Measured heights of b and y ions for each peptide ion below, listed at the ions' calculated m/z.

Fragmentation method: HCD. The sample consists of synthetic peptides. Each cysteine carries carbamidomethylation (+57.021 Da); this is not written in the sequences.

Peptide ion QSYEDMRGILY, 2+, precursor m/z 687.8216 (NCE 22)
182.081	80	y1+
216.098	26	b2+
295.165	100	y2+
379.161	9	b3+
508.204	6	b4+
540.743	26	b9++
597.285	77	b10++
621.372	14	y5+
623.231	9	b5+
752.412	31	y6+
867.439	37	y7+
910.372	6	b7+
996.482	37	y8+
1080.478	60	b9+
1159.545	60	y9+
1193.562	17	b10+
1246.577	20	y10+

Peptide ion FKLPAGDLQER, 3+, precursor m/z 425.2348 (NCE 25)
175.119	11	y1+
216.614	4	y3++
243.657	4	b4++
273.156	18	y4++
276.171	17	b2+
279.176	4	b5++
304.162	36	y2+
307.687	1	b6++
330.669	3	y5++
359.180	2	y6++
365.200	19	b7++
389.255	19	b3+
421.742	3	b8++
432.220	100	y3+
443.225	20	y8++
486.307	8	b4+
499.767	8	y9++
545.304	38	y4+
557.345	6	b5+
563.814	7	y10++
614.366	5	b6+
660.331	14	y5+
717.353	28	y6+
729.393	33	b7+
788.390	6	y7+
842.477	2	b8+
885.442	3	y8+

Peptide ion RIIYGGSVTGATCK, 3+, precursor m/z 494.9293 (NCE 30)
147.113	11	y1+
270.192	2	b2+
302.184	6	b5++
307.143	23	y2+
319.152	20	y6++
330.695	2	b6++
368.687	2	y7++
374.211	5	b7++
383.277	20	b3+
408.191	22	y3+
474.269	20	b9++
479.228	19	y4+
536.250	82	y5+
546.340	13	b4+
603.361	12	b5+
637.297	100	y6+
660.383	27	b6+
736.366	7	y7+
747.415	68	b7+
846.483	22	b8+
937.441	1	y10+

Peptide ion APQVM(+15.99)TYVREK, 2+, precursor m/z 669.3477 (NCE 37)
147.113	25	y1+
169.097	56	b2+
276.155	5	y2+
297.156	53	b3+
396.224	27	b4+
398.222	4	y6++
432.257	44	y3+
471.739	4	y7++
521.273	7	y8++
531.325	38	y4+
543.260	7	b5+
585.303	11	y9++
633.829	80	y10++
694.388	51	y5+
795.436	100	y6+
906.439	4	b8+
942.471	85	y7+
1041.540	84	y8+
1062.540	4	b9+
1169.598	44	y9+

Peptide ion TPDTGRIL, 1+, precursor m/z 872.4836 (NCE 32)
199.108	2	b2+
314.135	4	b3+
415.182	3	b4+
458.309	4	y4+
472.204	2	b5+
559.356	100	y5+
628.305	16	b6+
674.383	17	y6+
741.389	5	b7+
771.436	5	y7+

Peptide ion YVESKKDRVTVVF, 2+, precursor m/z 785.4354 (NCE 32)
166.086	14	y1+
263.139	49	b2+
265.155	14	y2+
392.182	14	b3+
589.848	9	y10++
603.828	39	b10++
653.362	99	b11++
654.370	20	y11++
702.896	100	b12++
703.904	10	y12++
720.440	14	y6+
835.467	18	y7+
963.562	39	y8+
1091.657	13	y9+
1178.689	22	y10+
1307.732	34	y11+

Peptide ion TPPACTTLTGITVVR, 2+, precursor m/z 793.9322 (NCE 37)
175.119	26	y1+
199.108	28	b2+
274.187	3	y2+
296.160	10	b3+
367.198	5	b4+
373.256	2	y3+
474.303	8	y4+
527.228	5	b5+
587.388	2	y5+
644.409	21	y6+
694.882	11	y13++
743.408	86	y14++
745.457	40	y7+
858.541	29	y8+
959.588	34	y9+
1060.636	44	y10+
1220.667	40	y11+
1291.704	33	y12+
1388.757	100	y13+

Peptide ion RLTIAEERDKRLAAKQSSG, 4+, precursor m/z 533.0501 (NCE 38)
163.071	16	y2+
186.124	1	b3++
250.103	3	y3+
270.192	2	b2+
371.240	7	b3+
378.162	1	y4+
456.928	4	b11+++
459.262	1	y9++
482.599	6	y13+++
484.324	7	b4+
485.277	8	b8++
494.623	1	b12+++
518.302	5	b13+++
523.309	22	y10++
541.981	14	b14+++
542.791	100	b9++
555.361	6	b5+
584.680	33	b15+++
606.838	2	b10++
627.366	13	b16+++
684.404	25	b6+
741.431	2	b12++
812.468	3	b14++
813.446	4	b7+
876.516	1	b15++

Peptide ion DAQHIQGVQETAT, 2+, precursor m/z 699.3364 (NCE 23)
120.066	7	y1+
191.103	24	y2+
292.150	17	y3+
315.130	2	b3+
421.193	15	y4+
425.214	7	b8++
452.189	10	b4+
489.244	29	b9++
549.251	32	y5+
553.765	66	b10++
565.273	22	b5+
604.289	100	b11++
639.807	49	b12++
693.331	46	b6+
705.341	5	y7+
750.353	10	b7+
833.400	2	y8+
849.421	78	b8+
977.480	32	b9+
1106.522	29	b10+
1207.570	12	b11+

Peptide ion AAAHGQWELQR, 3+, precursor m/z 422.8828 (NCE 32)
143.081	11	b2+
175.119	33	y1+
208.634	2	y3++
303.178	33	y2+
351.178	10	b4+
361.672	2	b7++
366.195	3	y5++
408.199	10	b5+
416.262	100	y3+
536.258	32	b6+
545.304	48	y4+
562.783	4	y9++
598.302	4	y10++
722.337	15	b7+
731.383	17	y5+
851.379	5	b8+
859.442	6	y6+
916.464	33	y7+

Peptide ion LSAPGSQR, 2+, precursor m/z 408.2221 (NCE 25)
175.119	2	y1+
201.123	16	b2+
272.160	3	b3+
272.646	86	y5++
308.164	34	y6++
390.210	2	y3+
447.231	14	y4+
544.284	100	y5+
615.321	36	y6+
702.353	35	y7+